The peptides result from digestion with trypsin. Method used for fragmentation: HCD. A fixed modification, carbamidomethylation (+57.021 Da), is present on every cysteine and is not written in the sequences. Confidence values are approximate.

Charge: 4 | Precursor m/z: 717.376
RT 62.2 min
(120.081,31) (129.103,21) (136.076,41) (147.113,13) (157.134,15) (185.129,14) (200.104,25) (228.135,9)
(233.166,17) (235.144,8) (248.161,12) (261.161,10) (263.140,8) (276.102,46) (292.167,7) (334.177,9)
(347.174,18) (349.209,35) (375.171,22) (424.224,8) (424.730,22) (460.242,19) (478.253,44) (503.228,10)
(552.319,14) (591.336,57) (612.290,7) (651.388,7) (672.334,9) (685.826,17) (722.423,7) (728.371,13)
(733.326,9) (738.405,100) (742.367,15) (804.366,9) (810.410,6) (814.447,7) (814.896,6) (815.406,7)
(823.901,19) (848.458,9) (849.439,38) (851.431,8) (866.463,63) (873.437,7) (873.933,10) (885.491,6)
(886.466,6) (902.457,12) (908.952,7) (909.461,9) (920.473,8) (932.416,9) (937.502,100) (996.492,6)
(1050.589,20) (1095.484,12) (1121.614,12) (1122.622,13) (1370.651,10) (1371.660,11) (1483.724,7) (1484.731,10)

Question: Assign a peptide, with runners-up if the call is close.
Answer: SGMVQTEAQYKFIYVAIAQFIETTK
Est. probability: 0.99

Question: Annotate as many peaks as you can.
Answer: [(738.41, "y6"), (937.50, "y8"), (866.46, "y7"), (591.34, "y5"), (276.10, "b3"), (478.25, "y4"), (136.08, "imm. Y"), (849.44, "y7-NH3"), (349.21, "y3"), (120.08, "imm. F"), (200.10, "int AQ"), (424.73, "y7-H2O(2+)"), (375.17, "b4"), (129.10, "y1-H2O"), (1050.59, "y9"), (460.24, "y4-H2O"), (823.90, "b14(2+)"), (347.17, "a4"), (685.83, "b12(2+)"), (233.17, "int FI-CO"), (742.37, "b13(2+)"), (157.13, "int AI-CO"), (185.13, "int AI"), (552.32, "int YKFI"), (147.11, "y1"), (1122.62, "y10 M+1"), (248.16, "y2"), (1121.61, "y10"), (1095.48, "b10"), (1371.66, "b12 M+1"), (873.93, "b15(2+) M+1"), (261.16, "int FI"), (503.23, "b5"), (1484.73, "b13 M+1"), (1370.65, "b12"), (848.46, "y7-H2O"), (733.33, "b7"), (909.46, "b16(2+) M+1"), (334.18, "int YVA"), (932.42, "b9"), (228.14, "int VQ"), (424.22, "int FIY"), (235.14, "int YV-CO"), (920.47, "y8-NH3"), (263.14, "int YV"), (1483.72, "b13"), (908.95, "b16(2+)"), (873.44, "b15(2+)"), (292.17, "int YK"), (612.29, "b11(2+)"), (814.90, "b14-H2O(2+)")]

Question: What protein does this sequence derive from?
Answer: Tyrosine-protein phosphatase non-receptor type 6 (PTPN6, P29350), residues 496 to 520.